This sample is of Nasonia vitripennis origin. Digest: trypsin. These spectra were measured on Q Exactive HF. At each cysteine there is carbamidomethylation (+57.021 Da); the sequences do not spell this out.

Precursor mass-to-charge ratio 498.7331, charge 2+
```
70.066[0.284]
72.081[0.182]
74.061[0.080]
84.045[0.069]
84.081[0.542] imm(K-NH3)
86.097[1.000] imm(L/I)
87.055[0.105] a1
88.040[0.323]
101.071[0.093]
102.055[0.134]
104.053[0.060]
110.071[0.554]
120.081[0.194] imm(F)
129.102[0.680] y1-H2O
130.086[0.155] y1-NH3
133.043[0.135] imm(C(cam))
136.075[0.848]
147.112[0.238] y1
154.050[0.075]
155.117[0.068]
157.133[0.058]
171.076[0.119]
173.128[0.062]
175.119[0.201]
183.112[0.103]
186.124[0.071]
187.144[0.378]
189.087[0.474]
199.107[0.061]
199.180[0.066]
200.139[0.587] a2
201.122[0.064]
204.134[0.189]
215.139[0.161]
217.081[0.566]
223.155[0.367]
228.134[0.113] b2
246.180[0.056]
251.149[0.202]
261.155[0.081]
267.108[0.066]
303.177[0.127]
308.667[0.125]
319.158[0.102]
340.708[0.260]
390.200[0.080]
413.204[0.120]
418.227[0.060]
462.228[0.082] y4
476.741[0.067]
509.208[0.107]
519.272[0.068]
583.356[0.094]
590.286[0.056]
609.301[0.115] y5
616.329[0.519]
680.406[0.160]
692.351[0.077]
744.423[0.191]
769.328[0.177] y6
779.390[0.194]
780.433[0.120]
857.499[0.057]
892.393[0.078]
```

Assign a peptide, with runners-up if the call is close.
- NLCFNNSK (0.98)

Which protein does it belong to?
Synembryn (A0A7M7G9Q7), residues 247 to 254.

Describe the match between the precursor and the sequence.
The calculated m/z is 498.7320, so the error is +2.2 ppm.

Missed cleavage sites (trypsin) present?
Zero.

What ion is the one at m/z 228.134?
The peak at m/z 228.134 is b2: the first 2 residues (NL), charge 1+.